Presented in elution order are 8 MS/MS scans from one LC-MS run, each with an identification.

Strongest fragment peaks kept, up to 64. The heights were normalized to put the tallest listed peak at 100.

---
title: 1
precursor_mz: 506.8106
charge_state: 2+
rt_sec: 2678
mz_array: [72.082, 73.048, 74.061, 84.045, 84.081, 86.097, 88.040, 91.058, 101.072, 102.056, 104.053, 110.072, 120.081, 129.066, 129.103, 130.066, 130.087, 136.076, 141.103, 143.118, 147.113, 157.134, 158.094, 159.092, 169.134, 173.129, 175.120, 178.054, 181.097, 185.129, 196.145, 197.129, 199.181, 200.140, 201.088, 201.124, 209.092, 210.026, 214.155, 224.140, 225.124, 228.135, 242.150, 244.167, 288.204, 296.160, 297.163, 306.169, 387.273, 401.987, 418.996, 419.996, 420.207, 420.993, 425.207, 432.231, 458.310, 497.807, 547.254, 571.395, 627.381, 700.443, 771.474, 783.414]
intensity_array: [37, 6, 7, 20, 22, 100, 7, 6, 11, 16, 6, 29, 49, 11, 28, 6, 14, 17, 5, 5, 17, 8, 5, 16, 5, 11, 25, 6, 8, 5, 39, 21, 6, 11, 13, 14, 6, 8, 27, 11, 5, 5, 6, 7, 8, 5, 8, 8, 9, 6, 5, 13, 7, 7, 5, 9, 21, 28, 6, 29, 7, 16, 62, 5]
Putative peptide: QIAELAVLR
Confidence in the match: 99%
Monoisotopic mass: 1011.6077 Da | Bond coverage: 7 of 8 | Observed mass: 1011.607 Da | Stretches of unproven order: Q1-I2
Ion assignments: 72.082 -> imm(V) | 84.045 -> imm(E-H2O) | 86.097 -> imm(L/I) | 101.072 -> a1 | 102.056 -> imm(E) | 157.134 -> int. IA-CO | 158.094 -> y1-NH3 | 175.120 -> y1 | 185.129 -> int. IA | 201.088 -> int. AE | 214.155 -> a2 | 224.140 -> b2-H2O | 225.124 -> b2-NH3 | 242.150 -> b2 | 288.204 -> y2 | 296.160 -> b3-NH3 | 387.273 -> y3 | 425.207 -> b4-NH3 | 458.310 -> y4 | 497.807 -> p-H2O(2+) | 571.395 -> y5 | 700.443 -> y6 | 771.474 -> y7

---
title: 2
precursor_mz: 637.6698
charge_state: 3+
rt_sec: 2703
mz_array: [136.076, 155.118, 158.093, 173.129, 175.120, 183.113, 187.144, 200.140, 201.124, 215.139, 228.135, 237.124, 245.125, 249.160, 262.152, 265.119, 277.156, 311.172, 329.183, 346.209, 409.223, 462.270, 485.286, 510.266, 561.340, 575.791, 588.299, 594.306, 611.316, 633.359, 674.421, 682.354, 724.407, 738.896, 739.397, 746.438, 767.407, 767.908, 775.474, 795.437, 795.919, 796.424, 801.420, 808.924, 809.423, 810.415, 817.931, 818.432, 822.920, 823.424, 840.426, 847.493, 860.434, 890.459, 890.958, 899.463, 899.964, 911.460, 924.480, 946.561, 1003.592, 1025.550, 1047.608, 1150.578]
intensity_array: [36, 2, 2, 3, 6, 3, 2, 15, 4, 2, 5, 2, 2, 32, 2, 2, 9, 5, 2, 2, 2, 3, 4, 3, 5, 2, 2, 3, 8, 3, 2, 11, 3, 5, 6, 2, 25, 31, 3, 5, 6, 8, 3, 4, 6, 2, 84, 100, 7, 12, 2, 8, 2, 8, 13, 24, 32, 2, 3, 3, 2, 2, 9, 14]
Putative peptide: IYTGLGRPEEALTTFSR
Confidence in the match: 99%
Monoisotopic mass: 1909.9898 Da | Bond coverage: 14 of 16 | Observed mass: 1909.988 Da | Stretches of unproven order: G6-R7, P8-E9
Ion assignments: 136.076 -> imm(Y) | 158.093 -> y1-NH3 | 175.120 -> y1 | 187.144 -> int. LT-CO | 215.139 -> int. LT | 228.135 -> int. GLG | 237.124 -> int. YT-CO | 245.125 -> y2-NH3 | 249.160 -> a2 | 262.152 -> y2 | 265.119 -> int. YT | 277.156 -> b2 | 329.183 -> int. TGLG | 409.223 -> y3 | 510.266 -> y4 | 575.791 -> y10(2+) | 594.306 -> b11(2+) | 611.316 -> y5 | 682.354 -> y12(2+) | 724.407 -> y6 | 738.896 -> y13(2+) | 739.397 -> y13(2+) M+1 | 767.407 -> y14(2+) | 767.908 -> y14(2+) M+1 | 795.437 -> y7 | 808.924 -> y15-H2O(2+) | 809.423 -> y15-NH3(2+) | 817.931 -> y15(2+) | 818.432 -> y15(2+) M+1 | 860.434 -> b16-NH3(2+) | 890.459 -> y16-H2O(2+) | 890.958 -> y16-H2O(2+) M+1 | 899.463 -> y16(2+) | 899.964 -> y16(2+) M+1 | 924.480 -> y8 | 1150.578 -> y10

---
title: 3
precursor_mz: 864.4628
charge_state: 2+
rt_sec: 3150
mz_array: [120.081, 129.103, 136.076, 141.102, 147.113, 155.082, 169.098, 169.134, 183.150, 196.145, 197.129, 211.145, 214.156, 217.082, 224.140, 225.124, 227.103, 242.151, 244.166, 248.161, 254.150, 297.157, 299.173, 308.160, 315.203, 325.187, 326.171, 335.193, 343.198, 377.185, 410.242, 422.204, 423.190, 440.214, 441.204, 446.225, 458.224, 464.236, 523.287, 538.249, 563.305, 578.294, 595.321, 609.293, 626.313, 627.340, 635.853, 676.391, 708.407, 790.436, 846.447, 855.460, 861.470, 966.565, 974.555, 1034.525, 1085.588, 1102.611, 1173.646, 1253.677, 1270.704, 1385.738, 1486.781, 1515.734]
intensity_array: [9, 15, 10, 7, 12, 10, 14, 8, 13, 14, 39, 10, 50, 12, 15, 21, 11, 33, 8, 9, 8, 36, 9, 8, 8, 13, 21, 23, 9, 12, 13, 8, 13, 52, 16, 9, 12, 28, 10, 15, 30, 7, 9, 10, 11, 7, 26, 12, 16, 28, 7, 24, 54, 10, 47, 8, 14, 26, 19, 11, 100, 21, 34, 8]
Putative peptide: QLTDPAQLANIVESTK
Confidence in the match: 99%
Monoisotopic mass: 1726.9101 Da | Bond coverage: 14 of 15 | Observed mass: 1726.911 Da | Stretches of unproven order: Q1-L2
Ion assignments: 129.103 -> y1-H2O | 141.102 -> int. PA-CO | 147.113 -> y1 | 169.098 -> int. PA | 214.156 -> a2 | 217.082 -> int. TD | 224.140 -> b2-H2O | 225.124 -> b2-NH3 | 242.151 -> b2 | 248.161 -> y2 | 297.157 -> int. PAQ | 299.173 -> int. LAN | 315.203 -> a3 | 325.187 -> b3-H2O | 326.171 -> b3-NH3 | 335.193 -> y3 | 343.198 -> b3 | 410.242 -> int. PAQL | 440.214 -> b4-H2O | 441.204 -> b4-NH3 | 446.225 -> y4-H2O | 458.224 -> b4 | 464.236 -> y4 | 538.249 -> b5-NH3 | 563.305 -> y5 | 595.321 -> int. PAQLAN | 609.293 -> b6-NH3 | 626.313 -> b6 | 627.340 -> y12-NH3(2+) | 635.853 -> y12(2+) | 676.391 -> y6 | 790.436 -> y7 | 855.460 -> p-H2O(2+) | 861.470 -> y8 | 974.555 -> y9 | 1034.525 -> b10-H2O | 1085.588 -> y10-NH3 | 1102.611 -> y10 | 1173.646 -> y11 | 1253.677 -> y12-NH3 | 1270.704 -> y12 | 1385.738 -> y13 | 1486.781 -> y14

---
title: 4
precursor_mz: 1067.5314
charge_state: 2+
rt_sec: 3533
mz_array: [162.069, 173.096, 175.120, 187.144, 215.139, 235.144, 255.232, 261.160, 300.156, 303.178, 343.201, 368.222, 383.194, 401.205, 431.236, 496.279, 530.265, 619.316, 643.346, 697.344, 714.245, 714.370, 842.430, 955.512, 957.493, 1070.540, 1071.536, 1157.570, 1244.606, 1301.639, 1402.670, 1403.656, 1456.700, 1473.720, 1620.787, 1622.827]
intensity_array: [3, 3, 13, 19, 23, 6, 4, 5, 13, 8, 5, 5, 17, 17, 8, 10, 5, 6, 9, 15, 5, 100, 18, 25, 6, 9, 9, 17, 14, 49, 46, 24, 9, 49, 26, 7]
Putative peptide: TIADLFATGSSDLQPWQQR
Confidence in the match: 99%
Monoisotopic mass: 2133.0491 Da | Bond coverage: 15 of 18 | Observed mass: 2133.048 Da | Stretches of unproven order: T1-I2, A3-D4, P15-W16
Ion assignments: 175.120 -> y1 | 187.144 -> a2 | 215.139 -> b2 | 261.160 -> int. LF | 300.156 -> int. IAD | 303.178 -> y2 | 383.194 -> b4-H2O | 401.205 -> b4 | 431.236 -> y3 | 496.279 -> b5-H2O | 643.346 -> b6-H2O | 697.344 -> y5-NH3 | 714.370 -> y5 | 842.430 -> y6 | 955.512 -> y7 | 1070.540 -> y8 | 1071.536 -> y8 M+1 | 1157.570 -> y9 | 1244.606 -> y10 | 1301.639 -> y11 | 1402.670 -> y12 | 1403.656 -> b14-NH3 | 1456.700 -> y13-NH3 | 1473.720 -> y13 | 1620.787 -> y14

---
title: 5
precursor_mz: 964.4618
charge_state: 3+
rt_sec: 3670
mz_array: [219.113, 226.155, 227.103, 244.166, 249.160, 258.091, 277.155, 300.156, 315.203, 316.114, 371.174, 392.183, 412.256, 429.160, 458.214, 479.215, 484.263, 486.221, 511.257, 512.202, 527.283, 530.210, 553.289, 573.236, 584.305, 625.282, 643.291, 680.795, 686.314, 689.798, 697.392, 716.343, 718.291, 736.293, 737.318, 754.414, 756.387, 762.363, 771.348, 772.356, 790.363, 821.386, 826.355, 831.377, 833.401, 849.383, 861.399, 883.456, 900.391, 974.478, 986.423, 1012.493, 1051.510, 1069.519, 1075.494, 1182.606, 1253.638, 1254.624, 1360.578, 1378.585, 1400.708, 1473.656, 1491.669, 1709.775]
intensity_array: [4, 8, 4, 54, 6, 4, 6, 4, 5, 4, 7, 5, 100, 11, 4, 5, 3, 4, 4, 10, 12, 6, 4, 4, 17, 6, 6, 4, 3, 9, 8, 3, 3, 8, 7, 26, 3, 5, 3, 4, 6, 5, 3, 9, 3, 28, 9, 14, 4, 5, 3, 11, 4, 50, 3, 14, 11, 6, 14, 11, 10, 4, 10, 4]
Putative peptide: IYDSPC(+57.02)LPESDTLFAIGEEGIGDPAPK
Confidence in the match: 99%
Monoisotopic mass: 2890.3583 Da | Bond coverage: 19 of 26 | Observed mass: 2890.364 Da | Stretches of unproven order: I1-Y2, P5-C6, P8-T12, P26-K27
Ion assignments: 219.113 -> int. FA | 226.155 -> y2-H2O | 227.103 -> int. PE | 244.166 -> y2 | 249.160 -> a2 | 258.091 -> int. PC(+57.02) | 277.155 -> b2 | 300.156 -> int. IGE | 315.203 -> y3 | 316.114 -> int. GEE | 371.174 -> int. PC(+57.02)L | 392.183 -> b3 | 412.256 -> y4 | 429.160 -> int. PESD | 479.215 -> b4 | 527.283 -> y5 | 530.210 -> int. PESDT | 584.305 -> y6 | 643.291 -> int. PESDTL | 697.392 -> y7 | 718.291 -> b6-H2O | 736.293 -> b6 | 754.414 -> y8 | 821.386 -> a7 | 831.377 -> b7-H2O | 849.383 -> b7 | 883.456 -> y9 | 1012.493 -> y10 | 1051.510 -> y11-H2O | 1069.519 -> y11 | 1182.606 -> y12 | 1253.638 -> y13 | 1360.578 -> b12-H2O | 1378.585 -> b12 | 1400.708 -> y14 | 1473.656 -> b13-H2O | 1491.669 -> b13 | 1709.775 -> b15

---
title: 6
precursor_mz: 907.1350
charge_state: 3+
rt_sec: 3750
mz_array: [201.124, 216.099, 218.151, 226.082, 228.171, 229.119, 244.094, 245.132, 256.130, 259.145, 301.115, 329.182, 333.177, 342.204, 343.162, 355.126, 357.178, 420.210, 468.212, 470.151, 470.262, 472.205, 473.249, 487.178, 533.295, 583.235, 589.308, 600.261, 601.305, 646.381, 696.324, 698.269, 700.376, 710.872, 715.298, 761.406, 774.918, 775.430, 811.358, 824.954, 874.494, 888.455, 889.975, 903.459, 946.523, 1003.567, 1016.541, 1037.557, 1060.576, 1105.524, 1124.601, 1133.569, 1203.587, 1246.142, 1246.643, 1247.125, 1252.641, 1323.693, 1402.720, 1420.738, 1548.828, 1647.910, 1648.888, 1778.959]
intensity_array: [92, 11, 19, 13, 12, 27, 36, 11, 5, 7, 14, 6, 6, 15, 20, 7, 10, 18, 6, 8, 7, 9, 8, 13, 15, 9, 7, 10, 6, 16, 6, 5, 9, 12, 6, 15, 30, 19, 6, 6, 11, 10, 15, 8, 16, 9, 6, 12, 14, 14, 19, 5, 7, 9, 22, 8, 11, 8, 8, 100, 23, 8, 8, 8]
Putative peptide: DINEGADIIMVKPASQYLDIISDAK
Confidence in the match: 99%
Monoisotopic mass: 2718.3786 Da | Bond coverage: 20 of 24 | Observed mass: 2718.383 Da | Stretches of unproven order: D1-I2, G5-A6, S15-Q16, A24-K25
Ion assignments: 201.124 -> a2 | 216.099 -> int. SQ | 218.151 -> y2 | 226.082 -> int. NE-H2O | 228.171 -> int. VK | 229.119 -> b2 | 244.094 -> int. NE | 245.132 -> int. IM | 256.130 -> int. PAS | 301.115 -> int. NEG | 333.177 -> y3 | 342.204 -> int. DII | 343.162 -> b3 | 357.178 -> int. INE | 420.210 -> y4 | 472.205 -> b4 | 533.295 -> y5 | 583.235 -> b6-NH3 | 600.261 -> b6 | 646.381 -> y6 | 698.269 -> b7-NH3 | 710.872 -> y13(2+) | 715.298 -> b7 | 761.406 -> y7 | 774.918 -> y14(2+) | 811.358 -> b8-NH3 | 874.494 -> y8 | 889.975 -> y16(2+) | 946.523 -> y17(2+) | 1037.557 -> y9 | 1060.576 -> y19(2+) | 1124.601 -> y21(2+) | 1246.142 -> y23(2+) | 1246.643 -> y23(2+) M+1 | 1252.641 -> y11 | 1323.693 -> y12 | 1402.720 -> y13-H2O | 1420.738 -> y13 | 1548.828 -> y14 | 1647.910 -> y15 | 1778.959 -> y16

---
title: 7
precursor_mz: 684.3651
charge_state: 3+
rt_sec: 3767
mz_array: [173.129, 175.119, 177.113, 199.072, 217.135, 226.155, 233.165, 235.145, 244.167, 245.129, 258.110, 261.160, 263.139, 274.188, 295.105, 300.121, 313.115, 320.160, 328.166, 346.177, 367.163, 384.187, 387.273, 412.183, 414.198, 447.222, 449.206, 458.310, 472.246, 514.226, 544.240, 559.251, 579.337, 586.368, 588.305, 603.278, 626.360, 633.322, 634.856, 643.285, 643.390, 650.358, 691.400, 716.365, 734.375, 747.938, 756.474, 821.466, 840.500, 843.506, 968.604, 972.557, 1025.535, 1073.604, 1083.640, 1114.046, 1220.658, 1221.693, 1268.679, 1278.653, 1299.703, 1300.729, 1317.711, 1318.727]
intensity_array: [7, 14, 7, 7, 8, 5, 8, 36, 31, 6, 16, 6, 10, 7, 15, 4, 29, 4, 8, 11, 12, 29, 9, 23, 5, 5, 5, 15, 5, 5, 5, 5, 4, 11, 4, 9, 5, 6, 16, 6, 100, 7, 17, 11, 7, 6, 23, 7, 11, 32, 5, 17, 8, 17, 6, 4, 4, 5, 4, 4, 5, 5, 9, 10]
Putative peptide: YVGEAITPFTESLGQALVR
Confidence in the match: 99%
Monoisotopic mass: 2050.0735 Da | Bond coverage: 16 of 18 | Observed mass: 2050.073 Da | Stretches of unproven order: Y1-V2, A5-I6
Ion assignments: 175.119 -> y1 | 235.145 -> a2 | 245.129 -> b2-H2O | 258.110 -> int. GEA | 263.139 -> b2 | 274.188 -> y2 | 320.160 -> b3 | 328.166 -> int. TPF-H2O | 346.177 -> int. TPF | 387.273 -> y3 | 447.222 -> int. TPFT | 449.206 -> b4 | 458.310 -> y4 | 586.368 -> y5 | 626.360 -> y6-NH3 | 633.322 -> b6 | 643.390 -> y6 | 650.358 -> y12-H2O(2+) | 716.365 -> b7-H2O | 734.375 -> b7 | 756.474 -> y7 | 843.506 -> y8 | 972.557 -> y9 | 1073.604 -> y10 | 1220.658 -> y11 | 1299.703 -> y12-H2O | 1317.711 -> y12

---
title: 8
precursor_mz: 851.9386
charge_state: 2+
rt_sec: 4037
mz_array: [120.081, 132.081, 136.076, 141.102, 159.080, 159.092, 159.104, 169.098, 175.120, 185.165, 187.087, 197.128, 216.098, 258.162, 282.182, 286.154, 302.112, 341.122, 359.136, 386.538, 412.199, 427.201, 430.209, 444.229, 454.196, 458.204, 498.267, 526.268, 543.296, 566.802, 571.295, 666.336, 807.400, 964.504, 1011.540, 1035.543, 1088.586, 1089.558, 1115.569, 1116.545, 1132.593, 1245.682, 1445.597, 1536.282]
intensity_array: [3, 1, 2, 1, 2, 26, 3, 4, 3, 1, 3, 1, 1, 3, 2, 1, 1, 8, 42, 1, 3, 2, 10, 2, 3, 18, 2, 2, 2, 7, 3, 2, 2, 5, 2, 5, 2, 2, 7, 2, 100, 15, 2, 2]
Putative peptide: GDWVIPAIGQFGTWR
Confidence in the match: 99%
Monoisotopic mass: 1701.8627 Da | Bond coverage: 7 of 14 | Observed mass: 1701.863 Da | Stretches of unproven order: G1-W3, I8-Q10, F11-W14
Ion assignments: 120.081 -> imm(F) | 141.102 -> int. PA-CO | 159.092 -> imm(W) | 169.098 -> int. PA | 175.120 -> y1 | 258.162 -> int. WV-CO | 282.182 -> int. IPA | 286.154 -> int. WV | 341.122 -> b3-H2O | 359.136 -> b3 | 430.209 -> a4 | 458.204 -> b4 | 543.296 -> a5 | 566.802 -> y10(2+) | 571.295 -> b5 | 666.336 -> y5 | 964.504 -> y8 | 1035.543 -> y9 | 1115.569 -> y10-NH3 | 1132.593 -> y10 | 1245.682 -> y11

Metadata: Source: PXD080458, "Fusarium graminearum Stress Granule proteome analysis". Species of origin: Fusarium graminearum. Sample conditions: extract: stress granule-enriched fraction. The proteins underwent trypsin digestion. Instrument | Q Exactive.